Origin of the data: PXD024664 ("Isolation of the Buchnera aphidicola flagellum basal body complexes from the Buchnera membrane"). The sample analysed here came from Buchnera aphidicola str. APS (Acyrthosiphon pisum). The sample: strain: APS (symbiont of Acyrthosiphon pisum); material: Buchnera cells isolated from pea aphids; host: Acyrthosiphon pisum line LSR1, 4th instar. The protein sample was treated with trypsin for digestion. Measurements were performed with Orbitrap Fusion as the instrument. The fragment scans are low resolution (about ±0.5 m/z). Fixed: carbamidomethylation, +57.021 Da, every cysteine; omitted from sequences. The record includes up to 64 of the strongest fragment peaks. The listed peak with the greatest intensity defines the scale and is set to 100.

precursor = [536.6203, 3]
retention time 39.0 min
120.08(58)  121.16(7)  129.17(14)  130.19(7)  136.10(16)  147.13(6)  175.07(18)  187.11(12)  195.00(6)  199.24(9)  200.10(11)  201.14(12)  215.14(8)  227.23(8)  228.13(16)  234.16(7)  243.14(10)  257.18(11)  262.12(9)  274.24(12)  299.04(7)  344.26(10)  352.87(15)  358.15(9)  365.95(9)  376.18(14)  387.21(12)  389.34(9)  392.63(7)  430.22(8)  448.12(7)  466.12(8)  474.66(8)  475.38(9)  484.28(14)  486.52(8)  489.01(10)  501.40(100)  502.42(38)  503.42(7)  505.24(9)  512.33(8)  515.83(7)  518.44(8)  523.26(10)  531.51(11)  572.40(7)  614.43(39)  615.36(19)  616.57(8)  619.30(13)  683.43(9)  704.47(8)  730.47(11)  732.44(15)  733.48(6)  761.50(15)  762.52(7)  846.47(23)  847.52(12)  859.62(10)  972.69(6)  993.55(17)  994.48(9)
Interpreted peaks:
ion	m/z
imm F	120.08
y1-H2O	129.17
y1	147.13
a2	234.16
b2	262.12
b3-H2O	358.15
y6++	365.95
b3	376.18
y3	389.34
y7++	430.22
y4	502.42
y4 iso1	503.42
b4-H2O	505.24
b4	523.26
b5-NH3	619.30
y6	730.47
y7	859.62
y8	972.69
b8	993.55
b8 iso1	994.48
Top hit: M[+15.9949]NNFLLEDIINKK
Estimated confidence: 99%
Chemical formula: C71H118N18O22S
Mass error: +0.1 ppm
Share of listed intensity explained: 32%
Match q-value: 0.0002
From protein: GTP cyclohydrolase 1 type 2 homolog (BU301, P57387)
Location: 1-13